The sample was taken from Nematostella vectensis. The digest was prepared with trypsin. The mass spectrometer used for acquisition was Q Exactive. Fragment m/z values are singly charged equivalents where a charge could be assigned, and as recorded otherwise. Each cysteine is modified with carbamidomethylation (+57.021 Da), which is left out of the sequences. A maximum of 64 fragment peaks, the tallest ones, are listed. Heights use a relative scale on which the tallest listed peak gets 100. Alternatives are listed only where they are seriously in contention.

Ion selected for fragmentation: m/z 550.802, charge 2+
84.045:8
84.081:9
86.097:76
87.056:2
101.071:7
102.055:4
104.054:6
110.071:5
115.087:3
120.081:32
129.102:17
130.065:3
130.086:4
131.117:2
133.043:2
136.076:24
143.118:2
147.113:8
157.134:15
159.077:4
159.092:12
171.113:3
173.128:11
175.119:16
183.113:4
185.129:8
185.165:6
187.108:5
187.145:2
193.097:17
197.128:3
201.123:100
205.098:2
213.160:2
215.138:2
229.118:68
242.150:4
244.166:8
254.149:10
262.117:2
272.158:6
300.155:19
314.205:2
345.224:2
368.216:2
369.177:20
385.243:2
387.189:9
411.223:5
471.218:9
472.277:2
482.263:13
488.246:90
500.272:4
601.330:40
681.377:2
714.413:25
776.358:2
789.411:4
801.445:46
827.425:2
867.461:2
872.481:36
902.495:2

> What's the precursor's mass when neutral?
1099.589 Da [(m/z − 1.00728) × 2].

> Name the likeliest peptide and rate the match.
DLASLIPSER - 99%

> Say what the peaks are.
imm(E-H2O) 84.045, imm(L/I) 86.097, imm(E) 102.055, LA-CO internal 157.134, AS internal 159.077, y1 175.119, LA internal 185.129, a2 201.123, b2 229.118, a3 272.158, b3 300.155, SLI internal 314.205, b4-H2O 369.177, LASL internal 385.243, b4 387.189, y4-NH3 471.218, a5 472.277, b5-H2O 482.263, y4 488.246, b5 500.272, y5 601.330, y6 714.413, y7 801.445, y8 872.481

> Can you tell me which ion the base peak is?
Ion: a2. m/z: 201.123. Corresponds to the first 2 residues (DL), charge 1+, minus CO.

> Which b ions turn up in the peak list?
b2, b3, b4 and b5.